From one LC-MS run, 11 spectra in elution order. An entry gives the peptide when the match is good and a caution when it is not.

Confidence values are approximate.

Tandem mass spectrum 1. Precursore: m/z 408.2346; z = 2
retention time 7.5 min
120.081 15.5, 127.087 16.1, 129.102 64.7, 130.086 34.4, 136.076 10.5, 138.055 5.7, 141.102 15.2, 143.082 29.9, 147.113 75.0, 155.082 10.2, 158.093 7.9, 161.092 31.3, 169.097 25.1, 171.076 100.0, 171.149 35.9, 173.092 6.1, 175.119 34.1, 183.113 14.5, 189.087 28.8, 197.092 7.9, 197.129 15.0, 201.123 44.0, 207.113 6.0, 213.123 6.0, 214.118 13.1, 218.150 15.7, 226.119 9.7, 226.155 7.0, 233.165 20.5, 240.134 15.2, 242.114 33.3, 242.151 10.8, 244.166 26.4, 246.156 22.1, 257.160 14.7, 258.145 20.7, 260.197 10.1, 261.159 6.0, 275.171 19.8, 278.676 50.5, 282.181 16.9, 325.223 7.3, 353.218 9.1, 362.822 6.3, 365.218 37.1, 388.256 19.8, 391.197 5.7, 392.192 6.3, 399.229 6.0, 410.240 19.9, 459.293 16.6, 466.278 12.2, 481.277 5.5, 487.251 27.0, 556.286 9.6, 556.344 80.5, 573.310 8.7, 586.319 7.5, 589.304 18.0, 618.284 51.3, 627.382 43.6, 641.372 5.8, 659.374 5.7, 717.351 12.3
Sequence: STAPALQK, 0.95
Modifications: none
Explained peaks: y1-18 at 129.102 | y1-17 at 130.086 | internal AP-28 at 141.102 | y1 at 147.113 | internal TA-18 at 155.082 | a2 at 161.092 | internal AP at 169.097 | b2-18 at 171.076 | internal TA at 173.092 | b2 at 189.087 | internal APA at 240.134 | b3-18 at 242.114 | internal LQ at 242.151 | y2-18 at 257.160 | y2-17 at 258.145 | y2 at 275.171 | y5^2 at 278.676 | internal PAL at 282.181 | internal APAL at 353.218 | y3 at 388.256 | precursor-18^2 at 399.229 | internal PALQ at 410.240 | y4 at 459.293 | y5 at 556.344 | y6 at 627.382

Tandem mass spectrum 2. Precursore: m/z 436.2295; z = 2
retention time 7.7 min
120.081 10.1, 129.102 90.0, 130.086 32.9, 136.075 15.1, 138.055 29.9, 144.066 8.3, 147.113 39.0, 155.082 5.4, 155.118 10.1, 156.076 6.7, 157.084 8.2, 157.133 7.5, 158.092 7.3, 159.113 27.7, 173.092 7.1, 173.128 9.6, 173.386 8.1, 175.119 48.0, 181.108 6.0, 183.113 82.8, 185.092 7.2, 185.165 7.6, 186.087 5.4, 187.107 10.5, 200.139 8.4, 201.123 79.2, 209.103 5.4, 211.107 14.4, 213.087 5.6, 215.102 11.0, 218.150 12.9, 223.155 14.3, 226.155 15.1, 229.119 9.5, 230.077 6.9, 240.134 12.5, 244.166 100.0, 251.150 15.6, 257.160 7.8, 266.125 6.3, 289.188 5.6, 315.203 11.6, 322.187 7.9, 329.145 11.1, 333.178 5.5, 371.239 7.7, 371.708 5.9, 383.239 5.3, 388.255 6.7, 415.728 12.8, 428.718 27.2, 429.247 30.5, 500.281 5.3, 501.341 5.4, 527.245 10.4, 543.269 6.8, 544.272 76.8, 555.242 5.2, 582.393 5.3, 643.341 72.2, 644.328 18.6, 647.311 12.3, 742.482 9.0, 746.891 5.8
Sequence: EVVDNAPK, 0.98
Modifications: none
Explained peaks: y1-18 at 129.102 | y1-17 at 130.086 | y1 at 147.113 | internal NA-28 at 158.092 | internal NA at 186.087 | internal VD-28 at 187.107 | a2 at 201.123 | b2-18 at 211.107 | internal VD at 215.102 | y2-18 at 226.155 | b2 at 229.119 | internal DN at 230.077 | y2 at 244.166 | y3 at 315.203 | internal VDN at 329.145 | y7^2 at 371.708 | y4 at 429.247 | y5-17 at 527.245 | y5 at 544.272 | y6 at 643.341

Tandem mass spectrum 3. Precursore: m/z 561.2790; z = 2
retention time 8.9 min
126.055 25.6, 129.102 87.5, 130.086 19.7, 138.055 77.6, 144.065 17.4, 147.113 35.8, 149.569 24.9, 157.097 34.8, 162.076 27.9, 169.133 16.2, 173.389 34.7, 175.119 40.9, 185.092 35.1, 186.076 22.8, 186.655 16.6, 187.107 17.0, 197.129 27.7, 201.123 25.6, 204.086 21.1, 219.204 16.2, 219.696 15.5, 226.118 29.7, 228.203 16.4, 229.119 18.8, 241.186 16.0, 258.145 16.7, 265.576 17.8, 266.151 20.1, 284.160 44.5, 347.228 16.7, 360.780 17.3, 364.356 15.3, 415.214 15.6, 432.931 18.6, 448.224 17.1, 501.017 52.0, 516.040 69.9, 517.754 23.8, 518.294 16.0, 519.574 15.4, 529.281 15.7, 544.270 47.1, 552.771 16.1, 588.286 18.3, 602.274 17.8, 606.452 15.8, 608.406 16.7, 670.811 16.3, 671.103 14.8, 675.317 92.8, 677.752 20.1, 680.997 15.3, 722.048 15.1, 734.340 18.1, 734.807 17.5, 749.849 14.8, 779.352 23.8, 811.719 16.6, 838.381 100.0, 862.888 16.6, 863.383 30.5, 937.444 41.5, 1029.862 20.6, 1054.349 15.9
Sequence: unidentified

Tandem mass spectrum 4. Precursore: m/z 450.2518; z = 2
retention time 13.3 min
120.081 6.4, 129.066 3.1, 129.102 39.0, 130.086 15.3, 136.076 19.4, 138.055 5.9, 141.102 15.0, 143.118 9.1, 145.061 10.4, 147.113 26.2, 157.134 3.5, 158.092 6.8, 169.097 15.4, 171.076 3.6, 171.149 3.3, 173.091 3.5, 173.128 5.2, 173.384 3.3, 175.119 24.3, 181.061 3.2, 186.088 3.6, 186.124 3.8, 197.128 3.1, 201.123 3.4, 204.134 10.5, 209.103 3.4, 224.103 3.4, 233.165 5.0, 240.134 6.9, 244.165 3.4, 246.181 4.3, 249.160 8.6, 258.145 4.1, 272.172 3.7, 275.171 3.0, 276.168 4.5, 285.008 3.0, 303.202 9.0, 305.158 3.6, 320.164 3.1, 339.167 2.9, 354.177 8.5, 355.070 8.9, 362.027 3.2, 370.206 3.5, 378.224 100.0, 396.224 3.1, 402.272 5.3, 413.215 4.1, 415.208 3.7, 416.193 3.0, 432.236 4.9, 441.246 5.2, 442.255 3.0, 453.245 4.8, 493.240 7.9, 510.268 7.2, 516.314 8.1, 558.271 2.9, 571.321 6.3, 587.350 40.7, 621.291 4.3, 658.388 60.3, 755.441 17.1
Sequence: GSPAANVGVK, 0.99
Modifications: none
Explained peaks: y1-18 at 129.102 | y1-17 at 130.086 | internal PA-28 at 141.102 | b2 at 145.061 | y1 at 147.113 | internal AN-28 at 158.092 | internal PA at 169.097 | internal AN at 186.088 | b3-18 at 224.103 | internal PAA at 240.134 | y2 at 246.181 | y3 at 303.202 | internal PAAN at 354.177 | internal NVGV at 370.206 | y8^2 at 378.224 | y4 at 402.272 | precursor-18^2 at 441.246 | internal PAANV at 453.245 | internal PAANVG at 510.268 | y5 at 516.314 | y6 at 587.350 | y7 at 658.388 | y8 at 755.441

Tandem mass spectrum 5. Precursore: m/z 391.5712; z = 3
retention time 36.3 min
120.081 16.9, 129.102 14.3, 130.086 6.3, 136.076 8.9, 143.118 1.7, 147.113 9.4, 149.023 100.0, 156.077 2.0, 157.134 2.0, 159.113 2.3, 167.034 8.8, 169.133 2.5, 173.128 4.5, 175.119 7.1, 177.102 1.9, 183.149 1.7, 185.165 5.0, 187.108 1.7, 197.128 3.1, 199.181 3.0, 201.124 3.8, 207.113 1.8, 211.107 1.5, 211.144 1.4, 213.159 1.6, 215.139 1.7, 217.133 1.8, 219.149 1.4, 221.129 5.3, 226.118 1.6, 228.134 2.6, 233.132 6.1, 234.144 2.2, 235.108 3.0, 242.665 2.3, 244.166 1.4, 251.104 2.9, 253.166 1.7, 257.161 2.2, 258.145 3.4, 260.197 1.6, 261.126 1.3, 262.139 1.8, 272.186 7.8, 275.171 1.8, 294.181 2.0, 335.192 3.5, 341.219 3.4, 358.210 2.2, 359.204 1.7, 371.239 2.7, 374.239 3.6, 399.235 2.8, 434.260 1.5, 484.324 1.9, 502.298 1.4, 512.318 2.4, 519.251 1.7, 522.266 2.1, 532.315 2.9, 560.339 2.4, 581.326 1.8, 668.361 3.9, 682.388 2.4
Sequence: IRELTSVVQK, 0.90
Modifications: none
Explained peaks: y1-18 at 129.102 | y1-17 at 130.086 | y1 at 147.113 | b2-17 at 253.166 | y2-18 at 257.161 | y2-17 at 258.145 | y2 at 275.171 | a3 at 371.239 | y3 at 374.239 | b3 at 399.235 | a4 at 484.324 | b4 at 512.318 | y5 at 560.339 | b6-18 at 682.388

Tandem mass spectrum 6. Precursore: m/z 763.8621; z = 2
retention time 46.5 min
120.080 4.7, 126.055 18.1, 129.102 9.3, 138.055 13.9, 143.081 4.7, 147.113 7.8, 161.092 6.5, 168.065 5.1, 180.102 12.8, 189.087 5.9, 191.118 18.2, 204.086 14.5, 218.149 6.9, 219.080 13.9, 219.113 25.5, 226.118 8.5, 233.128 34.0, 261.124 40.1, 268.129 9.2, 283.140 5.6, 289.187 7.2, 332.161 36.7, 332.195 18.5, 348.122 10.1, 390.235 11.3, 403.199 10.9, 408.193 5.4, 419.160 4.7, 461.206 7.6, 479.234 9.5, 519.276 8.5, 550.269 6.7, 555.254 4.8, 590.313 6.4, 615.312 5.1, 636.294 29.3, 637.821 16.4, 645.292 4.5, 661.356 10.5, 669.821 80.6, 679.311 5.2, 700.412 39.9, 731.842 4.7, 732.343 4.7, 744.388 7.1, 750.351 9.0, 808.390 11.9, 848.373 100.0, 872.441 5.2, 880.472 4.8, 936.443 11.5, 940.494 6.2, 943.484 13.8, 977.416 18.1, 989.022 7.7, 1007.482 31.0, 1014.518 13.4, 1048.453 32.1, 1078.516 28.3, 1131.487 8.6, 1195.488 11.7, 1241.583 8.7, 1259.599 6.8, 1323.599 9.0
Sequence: STPYAAQM[Oxidation]AAETAAK, 0.99
Modifications: oxidation on M8
Explained peaks: y1-18 at 129.102 | y1 at 147.113 | a2 at 161.092 | b2 at 189.087 | y2 at 218.149 | b3-18 at 268.129 | y3 at 289.187 | internal PYA at 332.161 | y4 at 390.235 | internal PYAA at 403.199 | internal M[Oxidation]AAE at 419.160 | y5 at 519.276 | y6 at 590.313 | y13-64^2 at 637.821 | y7 at 661.356 | y13^2 at 669.821 | y8-64 at 744.388 | y8 at 808.390 | y9-64 at 872.441 | y9 at 936.443 | y10-64 at 943.484 | y10 at 1007.482 | y11-64 at 1014.518 | y11 at 1078.516 | y12 at 1241.583

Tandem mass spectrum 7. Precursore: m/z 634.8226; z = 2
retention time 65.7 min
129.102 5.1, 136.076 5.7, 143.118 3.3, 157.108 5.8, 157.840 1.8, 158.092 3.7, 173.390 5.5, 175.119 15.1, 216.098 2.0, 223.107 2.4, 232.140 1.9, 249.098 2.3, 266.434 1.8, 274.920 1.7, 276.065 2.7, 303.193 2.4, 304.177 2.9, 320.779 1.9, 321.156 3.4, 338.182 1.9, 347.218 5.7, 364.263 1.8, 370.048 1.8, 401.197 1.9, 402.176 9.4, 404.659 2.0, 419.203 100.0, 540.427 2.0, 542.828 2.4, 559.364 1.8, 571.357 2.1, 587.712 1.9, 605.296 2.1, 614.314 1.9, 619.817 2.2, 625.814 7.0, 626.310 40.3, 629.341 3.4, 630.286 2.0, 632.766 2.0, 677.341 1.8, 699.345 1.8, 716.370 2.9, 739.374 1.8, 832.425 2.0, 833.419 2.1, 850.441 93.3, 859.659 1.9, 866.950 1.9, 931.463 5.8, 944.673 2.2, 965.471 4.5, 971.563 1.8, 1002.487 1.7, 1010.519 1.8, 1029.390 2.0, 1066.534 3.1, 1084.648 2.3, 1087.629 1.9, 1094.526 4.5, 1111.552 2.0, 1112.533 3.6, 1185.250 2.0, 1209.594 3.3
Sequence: RFDSVIDFNR, 0.90
Modifications: none
Explained peaks: y1-18 at 157.108 | y1-17 at 158.092 | y1 at 175.119 | b2 at 304.177 | b3-18 at 401.197 | b3-17 at 402.176 | b3 at 419.203 | b5 at 605.296 | precursor-18^2 at 625.814 | precursor-17^2 at 626.310 | y7-18 at 832.425 | b7 at 833.419 | y7 at 850.441 | y8 at 965.471 | a9 at 1066.534 | b9 at 1094.526 | y9 at 1112.533

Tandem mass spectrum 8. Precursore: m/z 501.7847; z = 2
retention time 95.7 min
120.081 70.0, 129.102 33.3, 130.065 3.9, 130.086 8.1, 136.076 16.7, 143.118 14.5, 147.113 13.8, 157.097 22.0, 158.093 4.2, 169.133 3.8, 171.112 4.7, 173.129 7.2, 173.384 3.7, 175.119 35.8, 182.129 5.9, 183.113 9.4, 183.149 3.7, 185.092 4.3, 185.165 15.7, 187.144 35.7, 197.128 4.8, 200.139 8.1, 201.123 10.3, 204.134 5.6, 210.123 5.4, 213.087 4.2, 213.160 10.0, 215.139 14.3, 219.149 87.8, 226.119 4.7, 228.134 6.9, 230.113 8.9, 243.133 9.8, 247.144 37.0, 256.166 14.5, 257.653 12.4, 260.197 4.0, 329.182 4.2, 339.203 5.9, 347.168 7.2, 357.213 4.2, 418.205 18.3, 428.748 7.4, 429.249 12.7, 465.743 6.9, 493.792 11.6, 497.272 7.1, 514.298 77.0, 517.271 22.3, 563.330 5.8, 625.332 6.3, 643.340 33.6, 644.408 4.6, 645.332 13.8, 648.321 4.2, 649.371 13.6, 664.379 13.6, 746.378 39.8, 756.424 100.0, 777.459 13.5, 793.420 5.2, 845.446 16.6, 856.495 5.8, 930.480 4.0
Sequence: FVIEPLER, 0.70; else something unlisted, 0.30
Explained peaks: immonium F at 120.081 | y1-17 at 158.093 | y1 at 175.119 | internal VI-28 at 185.165 | internal VI at 213.160 | internal IE-28 at 215.139 | a2 at 219.149 | internal IE at 243.133 | b2 at 247.144 | y4^2 at 257.653 | y4-17 at 497.272 | y4 at 514.298 | y5-18 at 625.332 | y5 at 643.340 | y6 at 756.424

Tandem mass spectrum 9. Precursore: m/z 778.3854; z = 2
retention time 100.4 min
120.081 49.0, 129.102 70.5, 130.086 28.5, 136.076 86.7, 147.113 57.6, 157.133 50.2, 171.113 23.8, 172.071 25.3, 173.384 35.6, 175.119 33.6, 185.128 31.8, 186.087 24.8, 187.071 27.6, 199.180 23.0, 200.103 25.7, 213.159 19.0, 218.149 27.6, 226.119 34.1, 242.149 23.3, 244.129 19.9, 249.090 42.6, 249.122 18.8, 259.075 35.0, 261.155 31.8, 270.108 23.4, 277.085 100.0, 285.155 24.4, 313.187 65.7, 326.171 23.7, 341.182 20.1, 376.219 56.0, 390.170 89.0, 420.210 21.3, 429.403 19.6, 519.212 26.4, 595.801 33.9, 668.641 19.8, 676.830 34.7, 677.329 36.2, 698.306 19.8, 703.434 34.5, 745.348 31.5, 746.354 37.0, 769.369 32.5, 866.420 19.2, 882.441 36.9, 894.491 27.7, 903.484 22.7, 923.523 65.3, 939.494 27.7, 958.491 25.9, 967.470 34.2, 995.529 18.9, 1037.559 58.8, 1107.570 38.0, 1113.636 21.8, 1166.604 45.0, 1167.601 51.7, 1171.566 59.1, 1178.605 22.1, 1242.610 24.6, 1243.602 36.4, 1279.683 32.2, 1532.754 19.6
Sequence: none found

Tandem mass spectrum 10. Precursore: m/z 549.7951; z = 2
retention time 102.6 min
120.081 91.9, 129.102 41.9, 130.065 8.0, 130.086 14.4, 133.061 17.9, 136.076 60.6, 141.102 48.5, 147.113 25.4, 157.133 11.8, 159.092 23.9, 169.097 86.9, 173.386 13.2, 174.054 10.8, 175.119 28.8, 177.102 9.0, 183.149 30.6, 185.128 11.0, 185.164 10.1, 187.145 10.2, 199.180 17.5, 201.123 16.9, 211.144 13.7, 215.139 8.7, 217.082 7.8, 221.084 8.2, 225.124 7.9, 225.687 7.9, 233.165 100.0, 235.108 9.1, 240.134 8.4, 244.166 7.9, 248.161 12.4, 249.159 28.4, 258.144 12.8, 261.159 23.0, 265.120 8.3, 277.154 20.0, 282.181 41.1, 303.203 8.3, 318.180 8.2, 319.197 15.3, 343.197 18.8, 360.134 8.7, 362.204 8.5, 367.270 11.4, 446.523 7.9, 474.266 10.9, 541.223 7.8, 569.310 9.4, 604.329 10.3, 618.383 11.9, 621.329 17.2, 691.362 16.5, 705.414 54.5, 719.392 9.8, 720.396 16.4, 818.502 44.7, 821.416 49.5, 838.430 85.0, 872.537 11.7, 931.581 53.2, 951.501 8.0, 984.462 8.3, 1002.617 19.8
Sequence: FIFSEISQK, 0.95
Modifications: none
Explained peaks: immonium F at 120.081 | y1-18 at 129.102 | y1-17 at 130.086 | y1 at 147.113 | a2 at 233.165 | y2-17 at 258.144 | b2 at 261.159 | y3 at 362.204 | y5 at 604.329 | y6 at 691.362 | y7 at 838.430

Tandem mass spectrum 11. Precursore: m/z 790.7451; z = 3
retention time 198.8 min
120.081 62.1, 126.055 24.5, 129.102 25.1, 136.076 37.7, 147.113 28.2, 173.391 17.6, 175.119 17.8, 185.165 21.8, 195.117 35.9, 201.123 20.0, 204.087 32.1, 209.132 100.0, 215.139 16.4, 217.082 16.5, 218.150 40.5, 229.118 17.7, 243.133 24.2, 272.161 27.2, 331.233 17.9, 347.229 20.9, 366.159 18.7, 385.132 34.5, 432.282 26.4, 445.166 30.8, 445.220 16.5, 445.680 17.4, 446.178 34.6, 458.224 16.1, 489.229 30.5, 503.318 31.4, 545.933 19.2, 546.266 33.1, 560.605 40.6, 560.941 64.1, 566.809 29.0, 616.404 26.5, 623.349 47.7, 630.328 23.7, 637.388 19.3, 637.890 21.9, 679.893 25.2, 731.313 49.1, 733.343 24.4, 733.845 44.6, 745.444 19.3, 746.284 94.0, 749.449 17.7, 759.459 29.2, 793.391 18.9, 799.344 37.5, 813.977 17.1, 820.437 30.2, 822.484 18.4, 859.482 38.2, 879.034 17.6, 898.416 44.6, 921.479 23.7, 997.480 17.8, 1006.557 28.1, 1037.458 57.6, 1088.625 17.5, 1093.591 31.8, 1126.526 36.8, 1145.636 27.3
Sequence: KDVDPDEVVEVGDTIEALVVTK, 0.90
Modifications: none
Explained peaks: y1-18 at 129.102 | y1 at 147.113 | y4-17^2 at 215.139 | y3 at 347.229 | b4 at 458.224 | y7 at 759.459 | b7 at 799.344 | b8 at 898.416 | b9 at 997.480 | y10 at 1088.625 | b10 at 1126.526 | y11 at 1145.636

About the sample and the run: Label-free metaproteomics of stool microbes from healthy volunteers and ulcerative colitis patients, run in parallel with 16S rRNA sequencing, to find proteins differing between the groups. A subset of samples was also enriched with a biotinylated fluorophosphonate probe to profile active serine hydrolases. The sample: organism: human gut microbiota; material: fecal microbes (stool). Digestion protease: trypsin. For these measurements the instrument was Orbitrap Fusion and fragmentation was done by HCD.